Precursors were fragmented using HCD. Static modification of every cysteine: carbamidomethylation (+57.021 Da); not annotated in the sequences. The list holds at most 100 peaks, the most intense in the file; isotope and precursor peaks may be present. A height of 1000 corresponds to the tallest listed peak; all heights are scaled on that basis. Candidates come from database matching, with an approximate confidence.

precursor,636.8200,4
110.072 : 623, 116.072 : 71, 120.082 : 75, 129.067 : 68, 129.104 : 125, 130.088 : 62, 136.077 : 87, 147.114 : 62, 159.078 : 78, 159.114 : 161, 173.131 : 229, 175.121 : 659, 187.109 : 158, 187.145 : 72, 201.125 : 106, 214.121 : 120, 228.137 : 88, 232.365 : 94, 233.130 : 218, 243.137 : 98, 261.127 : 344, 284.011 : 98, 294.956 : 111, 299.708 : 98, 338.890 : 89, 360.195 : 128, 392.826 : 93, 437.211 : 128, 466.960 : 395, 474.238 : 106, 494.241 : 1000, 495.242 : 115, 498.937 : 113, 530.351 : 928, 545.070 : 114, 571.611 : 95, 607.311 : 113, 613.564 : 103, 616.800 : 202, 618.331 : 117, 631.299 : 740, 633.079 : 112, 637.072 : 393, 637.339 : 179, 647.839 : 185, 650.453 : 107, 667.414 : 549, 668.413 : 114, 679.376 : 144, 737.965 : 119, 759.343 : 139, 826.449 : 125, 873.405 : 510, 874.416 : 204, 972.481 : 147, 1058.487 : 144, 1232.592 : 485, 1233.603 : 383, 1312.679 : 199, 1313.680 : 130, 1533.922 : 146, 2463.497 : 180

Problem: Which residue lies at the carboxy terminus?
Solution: Arginine, written R.

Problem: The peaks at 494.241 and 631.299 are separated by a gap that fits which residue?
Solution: Peak-to-peak difference 137.058; matches histidine (H), residue mass 137.059.

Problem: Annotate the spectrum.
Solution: 175.121 [y1], 494.241 [y4], 631.299 [y5], 873.405 [y7], 972.481 [y8], 1232.592 [y10], 616.800 [y10 2+], 530.351 [b4], 667.414 [b5], 607.311 [b11 2+], 1312.679 [b12], 647.839 [b12-H2O 2+], 159.078 [int. GT], 159.114 [int. SV-CO], 187.109 [int. SV], 214.121 [int. VN], 233.130 [int. PY-CO], 261.127 [int. PY], 360.195 [int. VPY], 474.238 [int. PYVN], 110.072 [imm H], 120.082 [imm F], 136.077 [imm Y], 495.242 [y4 isotope], 668.413 [b5 isotope], 1233.603 [y10 isotope], 1313.680 [b12 isotope]

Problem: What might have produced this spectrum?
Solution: RLLFHGTDADSVPYVNQHGFN[+0.9840]R
Certainty: 99%

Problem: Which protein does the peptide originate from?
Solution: Protein mono-ADP-ribosyltransferase PARP15 (PARP15, Q460N3), residues 555 to 576.

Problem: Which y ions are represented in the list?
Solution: y1, y4, y5, y7, y8 and y10.

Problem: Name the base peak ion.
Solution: The peak at m/z 494.241 is y4: the last 4 residues (GFNR), charge 1+.

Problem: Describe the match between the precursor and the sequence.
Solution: Calculation gives m/z 636.8149, hence an error of +8.0 ppm.